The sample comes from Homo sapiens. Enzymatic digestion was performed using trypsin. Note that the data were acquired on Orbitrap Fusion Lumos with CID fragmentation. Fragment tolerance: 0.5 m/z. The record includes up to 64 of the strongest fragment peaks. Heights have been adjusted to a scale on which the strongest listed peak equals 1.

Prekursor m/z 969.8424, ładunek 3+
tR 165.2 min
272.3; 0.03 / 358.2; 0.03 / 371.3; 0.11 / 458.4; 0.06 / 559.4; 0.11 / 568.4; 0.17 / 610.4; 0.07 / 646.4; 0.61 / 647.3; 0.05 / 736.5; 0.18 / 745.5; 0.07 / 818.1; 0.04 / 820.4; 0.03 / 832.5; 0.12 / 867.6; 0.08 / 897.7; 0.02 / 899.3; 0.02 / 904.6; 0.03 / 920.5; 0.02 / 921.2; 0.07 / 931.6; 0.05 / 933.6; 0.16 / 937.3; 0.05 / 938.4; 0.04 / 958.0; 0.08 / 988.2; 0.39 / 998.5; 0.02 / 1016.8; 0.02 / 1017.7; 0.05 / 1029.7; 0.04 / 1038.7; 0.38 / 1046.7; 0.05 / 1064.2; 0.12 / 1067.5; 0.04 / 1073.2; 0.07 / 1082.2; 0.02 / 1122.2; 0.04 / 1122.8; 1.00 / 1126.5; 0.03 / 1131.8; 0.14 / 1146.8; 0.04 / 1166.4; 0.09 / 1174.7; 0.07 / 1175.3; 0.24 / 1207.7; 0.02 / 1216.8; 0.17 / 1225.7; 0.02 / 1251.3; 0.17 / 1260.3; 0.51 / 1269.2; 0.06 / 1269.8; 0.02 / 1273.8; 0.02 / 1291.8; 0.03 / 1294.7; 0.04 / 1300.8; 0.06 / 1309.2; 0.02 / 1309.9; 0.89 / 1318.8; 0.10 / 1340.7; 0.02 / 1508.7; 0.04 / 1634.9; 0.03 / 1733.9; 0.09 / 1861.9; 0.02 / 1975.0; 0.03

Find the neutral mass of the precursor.
Evaluating 3 × (m/z − 1.00728) gives 2906.505 Da.

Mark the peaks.
272.3	y2 +PR
371.3	y3 +V
458.4	y4 +S
559.4	y5 +T
646.4	y6 +S
745.5	y7 +V
832.5	y8 +S
933.6	y9 +T
1046.7	y10 +I
1174.7	y11 +Q
1273.8	y12 +V
1122.2	y21(2+)
358.2	b2 +[TMT6plex]-GA
568.4	b4 +PL
736.5	b6 +PA
904.6	b8 +PA
1017.7	b9 +L
1146.8	b10 +E
1634.9	b14
818.1	b14(2+)
1733.9	b15 +V
867.6	b15(2+)
1861.9	b16 +Q
931.6	b16(2+)
1975.0	b17 +I
988.2	b17(2+)
1038.7	b18(2+) +T
1082.2	b19(2+) +S
1131.8	b20(2+) +V
1175.3	b21(2+) +S
1225.7	b22(2+) +T
1269.2	b23(2+) +S
1318.8	b24(2+) +V
1073.2	b19-H2O(2+)
1166.4	b21-H2O(2+)
1216.8	b22-H2O(2+)
1260.3	b23-H2O(2+)
1309.9	b24-H2O(2+)
647.3	y6 iso1

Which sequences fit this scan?
[TMT6plex]-GAPLPAPALEEDDEVQITSVSTSVPR
How sure: 0.99
Could also be: none found

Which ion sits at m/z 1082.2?
m/z 1082.2 is b19(2+): the first 19 residues (GAPLPAPALEEDDEVQITS), charge 2+.

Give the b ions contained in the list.
b2, b4, b6, b8, b9, b10, b14, b15, b16, b17, b18, b19, b20, b21, b22, b23 and b24.

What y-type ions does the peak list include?
y2, y3, y4, y5, y6, y7, y8, y9, y10, y11, y12 and y21.